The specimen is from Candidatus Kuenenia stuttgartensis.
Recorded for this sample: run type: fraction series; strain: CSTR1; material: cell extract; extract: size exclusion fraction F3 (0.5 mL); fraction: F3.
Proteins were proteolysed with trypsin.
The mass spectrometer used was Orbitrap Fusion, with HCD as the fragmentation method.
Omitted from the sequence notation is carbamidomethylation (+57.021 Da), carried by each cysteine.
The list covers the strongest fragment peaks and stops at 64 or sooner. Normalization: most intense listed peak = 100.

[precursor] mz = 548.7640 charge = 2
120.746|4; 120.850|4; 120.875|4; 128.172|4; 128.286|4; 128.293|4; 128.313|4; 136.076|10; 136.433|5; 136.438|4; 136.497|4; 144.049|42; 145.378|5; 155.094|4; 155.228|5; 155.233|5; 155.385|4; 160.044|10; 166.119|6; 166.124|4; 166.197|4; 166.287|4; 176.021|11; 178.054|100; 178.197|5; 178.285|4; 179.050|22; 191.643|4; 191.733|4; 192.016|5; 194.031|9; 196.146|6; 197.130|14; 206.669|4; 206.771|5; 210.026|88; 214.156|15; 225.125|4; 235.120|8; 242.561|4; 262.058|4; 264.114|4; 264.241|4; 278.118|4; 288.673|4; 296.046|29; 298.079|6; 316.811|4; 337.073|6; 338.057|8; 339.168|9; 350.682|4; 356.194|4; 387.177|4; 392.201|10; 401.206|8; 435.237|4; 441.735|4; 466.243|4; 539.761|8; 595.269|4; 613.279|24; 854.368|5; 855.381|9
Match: QINQPHTVC - 0.98
Mods: only the fixed ones
Precursor mass error: +0.3 ppm
Matched intensity: 19%
Cleavages seen: 5 of 8
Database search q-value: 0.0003
Protein: Large ribosomal subunit protein bL32 (l32, Q1PYH1)
Protein positions: 51-59
Precursor neutral mass: 1095.513 Da
Termini: one end was not made by the enzyme
Order not fixed by the main ion series: Q1-I2, P5-T7
Matched peaks: 613.279 = y5; 179.050 = y1; 214.156 = a2; 855.381 = y7; 339.168 = b3-NH3; 401.206 = b7-H2O(2+); 539.761 = p-H2O(2+); 466.243 = b4-H2O; 356.194 = b3; 595.269 = y5-H2O; 350.682 = b6-H2O(2+); 278.118 = y2; 225.125 = b2-NH3